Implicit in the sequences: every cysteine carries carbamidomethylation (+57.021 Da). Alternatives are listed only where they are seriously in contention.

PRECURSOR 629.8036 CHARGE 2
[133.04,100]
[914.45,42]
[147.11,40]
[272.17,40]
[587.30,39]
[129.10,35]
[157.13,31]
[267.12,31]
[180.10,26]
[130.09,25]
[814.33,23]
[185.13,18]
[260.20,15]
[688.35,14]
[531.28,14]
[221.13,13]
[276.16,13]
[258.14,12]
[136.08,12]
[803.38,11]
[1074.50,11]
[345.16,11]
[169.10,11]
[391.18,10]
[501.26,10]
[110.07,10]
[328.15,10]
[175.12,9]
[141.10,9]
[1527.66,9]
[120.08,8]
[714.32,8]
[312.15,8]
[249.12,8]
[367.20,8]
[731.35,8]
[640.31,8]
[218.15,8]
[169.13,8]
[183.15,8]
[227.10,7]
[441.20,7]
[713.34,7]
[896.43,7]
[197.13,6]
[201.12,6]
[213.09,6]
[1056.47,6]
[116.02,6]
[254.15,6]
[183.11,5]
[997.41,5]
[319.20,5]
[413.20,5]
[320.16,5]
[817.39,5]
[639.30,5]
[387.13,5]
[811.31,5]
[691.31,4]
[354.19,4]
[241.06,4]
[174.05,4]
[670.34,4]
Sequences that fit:
#1 ALCPETPVDEK, probability 0.99
PTMs: only the fixed ones; Formula: C53H87N13O20S; Monoisotopic mass: 1257.5911 Da; Precursor mass error: +1.2 ppm; Backbone bonds with an ion: 8 of 10; Protein match: Arrestin domain-containing protein 5 (LOC118265557, A0A9R0CZ04); Residues: 306-316; Protein's organism: Spodoptera frugiperda; Measured neutral mass: 1257.593 Da
Fragment annotation:
[133.04,100] imm. C(cam)
[914.45,42] y8
[147.11,40] y1
[272.17,40] unknown
[587.30,39] y5
[129.10,35] y1-H2O
[157.13,31] a2
[267.12,31] unknown
[180.10,26] unknown
[130.09,25] y1-NH3
[814.33,23] unknown
[185.13,18] b2
[260.20,15] unknown
[688.35,14] y6
[531.28,14] unknown
[221.13,13] unknown
[276.16,13] y2
[258.14,12] y2-H2O
[136.08,12] unknown
[803.38,11] unknown
[1074.50,11] unknown
[345.16,11] b3
[169.10,11] unknown
[391.18,10] y3
[501.26,10] unknown
[110.07,10] unknown
[328.15,10] int PET
[175.12,9] unknown
[141.10,9] unknown
[1527.66,9] unknown
[120.08,8] unknown
[714.32,8] unknown
[312.15,8] int PVD
[249.12,8] unknown
[367.20,8] unknown
[731.35,8] unknown
[640.31,8] unknown
[218.15,8] unknown
[169.13,8] unknown
[183.15,8] unknown
[227.10,7] unknown
[441.20,7] int PVDE
[713.34,7] unknown
[896.43,7] y8-H2O
[197.13,6] unknown
[201.12,6] unknown
[213.09,6] unknown
[1056.47,6] y9-H2O
[116.02,6] unknown
[254.15,6] unknown
[183.11,5] unknown
[997.41,5] unknown
[319.20,5] unknown
[413.20,5] int TPVD
[320.16,5] unknown
[817.39,5] y7
[639.30,5] int PETPVD
[387.13,5] int CPE
[811.31,5] unknown
[691.31,4] unknown
[354.19,4] unknown
[241.06,4] unknown
[174.05,4] unknown
[670.34,4] y6-H2O

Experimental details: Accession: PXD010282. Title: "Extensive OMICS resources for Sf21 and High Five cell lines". The study covers Spodoptera frugiperda and Trichoplusia ni. The sample: strain: Sf21; material: cells; extract: tryptic peptides, high pH reversed-phase prefractionated; method: MaxQuant Andromeda peak list, HCD FTMS. Enzyme used for proteolysis: trypsin. Note that fragments of known charge are reported as if singly charged.